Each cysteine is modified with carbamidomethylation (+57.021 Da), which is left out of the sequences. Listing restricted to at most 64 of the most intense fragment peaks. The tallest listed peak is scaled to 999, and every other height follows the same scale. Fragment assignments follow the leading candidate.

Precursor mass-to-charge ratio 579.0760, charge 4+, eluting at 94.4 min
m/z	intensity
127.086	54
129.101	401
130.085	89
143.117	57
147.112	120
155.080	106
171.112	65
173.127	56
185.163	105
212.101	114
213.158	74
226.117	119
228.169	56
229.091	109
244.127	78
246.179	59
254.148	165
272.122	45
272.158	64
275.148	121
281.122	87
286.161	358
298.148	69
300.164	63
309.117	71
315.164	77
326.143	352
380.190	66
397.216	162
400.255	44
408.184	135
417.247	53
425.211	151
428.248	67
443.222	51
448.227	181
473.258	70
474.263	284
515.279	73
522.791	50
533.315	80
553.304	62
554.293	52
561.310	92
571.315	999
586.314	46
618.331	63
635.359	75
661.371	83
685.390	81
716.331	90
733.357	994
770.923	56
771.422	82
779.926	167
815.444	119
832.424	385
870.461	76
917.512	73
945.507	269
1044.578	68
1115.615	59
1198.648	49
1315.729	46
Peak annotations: 147.11 -> y1 +K | 246.18 -> y2 +V | 417.25 -> y4 +GN | 474.26 -> y5 +G | 571.32 -> y6 +P | 286.16 -> y6++ | 870.46 -> y9 +DAI | 635.36 -> y13++ | 448.23 -> b4 | 561.31 -> b5 +I | 618.33 -> b6 +G | 733.36 -> b7 +D | 832.42 -> b8 +V | 945.51 -> b9 +I | 473.26 -> b9++ | 1044.58 -> b10 +V | 522.79 -> b10++ | 1115.62 -> b11 +A | 1315.73 -> b13 +TV | 779.93 -> b15++ +KD | 815.44 -> b16++ +A | 129.10 -> y1-H2O | 130.09 -> y1-NH3 | 228.17 -> y2-H2O | 554.29 -> y6-NH3 | 716.33 -> b7-NH3 | 1198.65 -> b12-H2O | 770.92 -> b15-H2O++ | 533.32 -> a5 | 917.51 -> a9 | 127.09 -> internal PG-CO | 143.12 -> internal GI-CO | 155.08 -> internal PG | 171.11 -> internal GI | 185.16 -> internal VI-CO | 212.10 -> internal PGG | 213.16 -> internal VI | 229.09 -> internal GGN | 244.13 -> internal KD | 254.15 -> internal VAT-H2O | 272.12 -> internal GDV | 272.16 -> internal VAT | 315.16 -> internal KDA | 326.14 -> internal PGGN | 400.26 -> internal ATVK | 425.21 -> internal PGGNV | 428.25 -> internal KDAI | 771.42 -> b15-H2O++ isotope
Likeliest peptide: RYAGIGDVIVATVKDAIPGGNVK
Chance of being right: 0.99
Mods: none; Theoretical neutral mass: 2312.2852 Da; Bonds covered: 17 of 22; Protein: Large ribosomal subunit protein uL14 (rplN, Q9L0D0); Position in protein: 31-53; Observed mass: 2312.275 Da

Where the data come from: The origin of the sample is Streptomyces coelicolor A3(2). Proteolysis was carried out with trypsin. The fragmentation method was HCD, and the measurements were made on Q Exactive.